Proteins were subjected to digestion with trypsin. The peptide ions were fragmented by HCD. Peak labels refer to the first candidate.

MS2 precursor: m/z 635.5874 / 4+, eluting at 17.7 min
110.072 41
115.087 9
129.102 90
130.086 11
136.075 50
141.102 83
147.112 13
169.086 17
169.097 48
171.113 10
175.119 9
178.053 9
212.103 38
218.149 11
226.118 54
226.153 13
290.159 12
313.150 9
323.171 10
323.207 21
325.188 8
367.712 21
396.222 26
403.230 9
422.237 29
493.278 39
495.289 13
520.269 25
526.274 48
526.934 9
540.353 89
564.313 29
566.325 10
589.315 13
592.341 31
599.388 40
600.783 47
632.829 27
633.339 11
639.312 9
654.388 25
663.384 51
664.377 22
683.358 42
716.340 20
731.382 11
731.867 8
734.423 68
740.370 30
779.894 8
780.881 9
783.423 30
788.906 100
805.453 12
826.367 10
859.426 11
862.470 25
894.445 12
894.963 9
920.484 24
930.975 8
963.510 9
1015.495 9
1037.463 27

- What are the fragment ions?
  imm. H 110.072
y1-H2O 129.102
y1-NH3 130.086
a2 141.102
y1 147.112
b2 169.097
int VA 171.113
int PN 212.103
y2 218.149
int PQ 226.118
int PK 226.153
int TPN 313.150
int PPQ 323.171
int PPK 323.207
int PQV 325.188
int PQVA 396.222
int PPQV 422.237
b5 493.278
int PQVAV 495.289
y15+++ 526.274
y5 540.353
b6 564.313
int PQVAVA 566.325
y11++ 589.315
int PPQVAV 592.341
y12++ 632.829
y6 654.388
b7 663.384
y13++ 683.358
y14-H2O++ 731.382
y14-NH3++ 731.867
b8 734.423
y14++ 740.370
y15-H2O++ 779.894
y7 783.423
y15++ 788.906
b9 805.453
y17-NH3++ 859.426
b10 862.470
y18-H2O++ 894.445
y18-NH3++ 894.963
y8 920.484
b11 963.510

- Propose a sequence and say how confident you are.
  1. APPQVAVAAGTPNTSGSIHENPPKAK (98%)

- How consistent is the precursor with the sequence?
  Against the calculated m/z of 635.5870, the error is +0.6 ppm.

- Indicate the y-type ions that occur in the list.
  y1, y2, y5, y6, y7, y8, y11, y12, y13, y14 and y15.

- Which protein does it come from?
  IQ domain-containing protein N (IQCN, Q9H0B3), residues 530 to 555.

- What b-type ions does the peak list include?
  b2, b5, b6, b7, b8, b9, b10 and b11.